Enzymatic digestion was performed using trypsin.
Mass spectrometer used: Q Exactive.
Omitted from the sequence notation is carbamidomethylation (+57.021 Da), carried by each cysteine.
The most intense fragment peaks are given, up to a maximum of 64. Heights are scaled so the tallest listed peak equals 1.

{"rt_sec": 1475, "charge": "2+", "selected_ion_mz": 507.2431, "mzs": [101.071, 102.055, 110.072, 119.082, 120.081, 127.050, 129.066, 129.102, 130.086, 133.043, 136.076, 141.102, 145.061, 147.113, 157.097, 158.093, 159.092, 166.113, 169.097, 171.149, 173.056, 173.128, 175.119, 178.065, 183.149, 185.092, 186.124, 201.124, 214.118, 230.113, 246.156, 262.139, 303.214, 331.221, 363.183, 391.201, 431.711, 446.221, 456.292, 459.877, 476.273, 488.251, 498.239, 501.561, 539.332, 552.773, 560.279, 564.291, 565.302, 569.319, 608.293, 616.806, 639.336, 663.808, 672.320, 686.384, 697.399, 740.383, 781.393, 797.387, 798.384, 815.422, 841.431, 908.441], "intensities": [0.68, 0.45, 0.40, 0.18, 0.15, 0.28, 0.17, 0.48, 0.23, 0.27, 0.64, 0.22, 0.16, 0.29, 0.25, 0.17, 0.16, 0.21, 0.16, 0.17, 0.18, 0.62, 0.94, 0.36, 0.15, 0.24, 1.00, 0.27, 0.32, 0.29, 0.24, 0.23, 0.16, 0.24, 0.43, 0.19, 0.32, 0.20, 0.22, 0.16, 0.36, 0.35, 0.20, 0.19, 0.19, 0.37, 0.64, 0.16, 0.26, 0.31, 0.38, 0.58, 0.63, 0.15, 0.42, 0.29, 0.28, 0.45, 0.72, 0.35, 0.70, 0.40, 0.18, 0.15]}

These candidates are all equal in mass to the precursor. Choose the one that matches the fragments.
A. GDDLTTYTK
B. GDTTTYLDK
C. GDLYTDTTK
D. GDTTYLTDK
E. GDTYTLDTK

Answer: D, GDTTYLTDK. b and y ions matched: 3 for A, 6 for B, 3 for C, 8 for D and 6 for E.

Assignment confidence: secure
Matched peaks: y1-H2O = 129.102, y1-NH3 = 130.086, Y immonium = 136.076, a2 = 145.061, y1 = 147.113, b2 = 173.056, y2 = 262.139, y3 = 363.183, y4 = 476.273, precursor-H2O 2+ = 498.239, y5 = 639.336, y6 = 740.383, y7 = 841.431